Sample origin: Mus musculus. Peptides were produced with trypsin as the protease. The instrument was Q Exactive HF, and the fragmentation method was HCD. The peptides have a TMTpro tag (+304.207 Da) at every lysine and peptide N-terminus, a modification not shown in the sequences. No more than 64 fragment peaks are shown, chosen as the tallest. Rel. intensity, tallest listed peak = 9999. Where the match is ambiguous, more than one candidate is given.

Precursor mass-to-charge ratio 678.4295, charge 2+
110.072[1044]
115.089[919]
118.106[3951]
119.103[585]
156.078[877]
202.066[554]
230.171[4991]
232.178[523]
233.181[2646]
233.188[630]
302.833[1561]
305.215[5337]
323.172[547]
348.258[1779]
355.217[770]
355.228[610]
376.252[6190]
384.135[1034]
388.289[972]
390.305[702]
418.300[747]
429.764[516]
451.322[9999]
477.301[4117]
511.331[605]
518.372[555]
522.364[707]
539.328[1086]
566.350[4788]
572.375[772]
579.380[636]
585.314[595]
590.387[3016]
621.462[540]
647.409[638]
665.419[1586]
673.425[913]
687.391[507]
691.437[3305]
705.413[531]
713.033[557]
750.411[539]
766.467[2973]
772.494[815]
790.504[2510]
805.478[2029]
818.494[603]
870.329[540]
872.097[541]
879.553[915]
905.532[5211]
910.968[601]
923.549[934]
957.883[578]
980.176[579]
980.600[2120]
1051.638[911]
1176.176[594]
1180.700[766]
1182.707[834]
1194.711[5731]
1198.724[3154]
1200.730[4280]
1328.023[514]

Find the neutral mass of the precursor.
1354.844 Da, i.e. (m/z − 1.00728) × 2.

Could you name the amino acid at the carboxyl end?
Lysine, K.

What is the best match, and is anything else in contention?
ATLTVDK
Confidence: confident, 99%

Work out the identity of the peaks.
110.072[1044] [unknown]
115.089[919] [unknown]
118.106[3951] [unknown]
119.103[585] [unknown]
156.078[877] [unknown]
202.066[554] [unknown]
230.171[4991] [unknown]
232.178[523] [unknown]
233.181[2646] [unknown]
233.188[630] [unknown]
302.833[1561] [unknown]
305.215[5337] [intact tag]
323.172[547] [unknown]
348.258[1779] [a1]
355.217[770] [unknown]
355.228[610] [unknown]
376.252[6190] [b1]
384.135[1034] [unknown]
388.289[972] [unknown]
390.305[702] [unknown]
418.300[747] [unknown]
429.764[516] [unknown]
451.322[9999] [y1]
477.301[4117] [b2]
511.331[605] [unknown]
518.372[555] [unknown]
522.364[707] [unknown]
539.328[1086] [unknown]
566.350[4788] [y2]
572.375[772] [b3-H2O]
579.380[636] [unknown]
585.314[595] [unknown]
590.387[3016] [b3]
621.462[540] [unknown]
647.409[638] [y3-H2O]
665.419[1586] [y3]
673.425[913] [b4-H2O]
687.391[507] [unknown]
691.437[3305] [b4]
705.413[531] [unknown]
713.033[557] [unknown]
750.411[539] [unknown]
766.467[2973] [y4]
772.494[815] [b5-H2O]
790.504[2510] [b5]
805.478[2029] [unknown]
818.494[603] [unknown]
870.329[540] [unknown]
872.097[541] [unknown]
879.553[915] [y5]
905.532[5211] [b6]
910.968[601] [unknown]
923.549[934] [unknown]
957.883[578] [unknown]
980.176[579] [unknown]
980.600[2120] [y6]
1051.638[911] [unknown]
1176.176[594] [unknown]
1180.700[766] [unknown]
1182.707[834] [unknown]
1194.711[5731] [unknown]
1198.724[3154] [unknown]
1200.730[4280] [unknown]
1328.023[514] [unknown]

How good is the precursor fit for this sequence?
Expected m/z 678.4231; deviation +9.4 ppm.

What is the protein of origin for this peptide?
Ig heavy chain V region TEPC 1017 (P03980), residues 87 to 93; number of other genes with the same peptide: 130.

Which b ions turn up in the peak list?
b1, b2, b3, b4, b5 and b6.